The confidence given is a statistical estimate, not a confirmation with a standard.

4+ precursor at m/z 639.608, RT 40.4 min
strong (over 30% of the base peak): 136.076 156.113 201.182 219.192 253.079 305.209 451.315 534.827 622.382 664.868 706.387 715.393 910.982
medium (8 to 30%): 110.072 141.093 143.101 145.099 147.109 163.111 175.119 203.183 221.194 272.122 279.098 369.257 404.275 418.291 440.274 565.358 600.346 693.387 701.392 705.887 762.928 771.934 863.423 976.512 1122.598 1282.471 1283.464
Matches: {"[+304.2054]-K[+304.2054]TTEMETIYDLGNK[+304.2054]": "very strong"}
Mods: an iTRAQ 8-plex tag on the N-terminus, an iTRAQ 8-plex tag on K1 and an iTRAQ 8-plex tag on K14
Chemical formula: C91[13C]21H187N26[15N]3O35S
Monoisotopic mass: 2554.4081 Da
Matched intensity: 50%
Backbone bonds with an ion: 10 of 13
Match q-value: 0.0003
Termini: one end was not made by the enzyme
Order not fixed by the main ion series: T2-E4, Y9-D10
Annotation: 136.076 imm Y, 279.098 internal-YD, 305.209 tag ion, 369.257 b_1 2+, 451.315 y_1, 534.827 b_4 2+, 565.358 y_2, 600.346 b_5 2+, 622.382 y_3, 664.868 b_6 2+, 706.387 b_7-H2O 2+, 715.393 b_7 2+, 762.928 b_8-H2O 2+, 771.934 b_8 2+, 910.982 b_10 2+

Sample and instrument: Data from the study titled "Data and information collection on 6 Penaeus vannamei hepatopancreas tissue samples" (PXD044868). The origin of the sample is Penaeus vannamei. Protease used: trypsin. The peptides were measured on Q Exactive HF.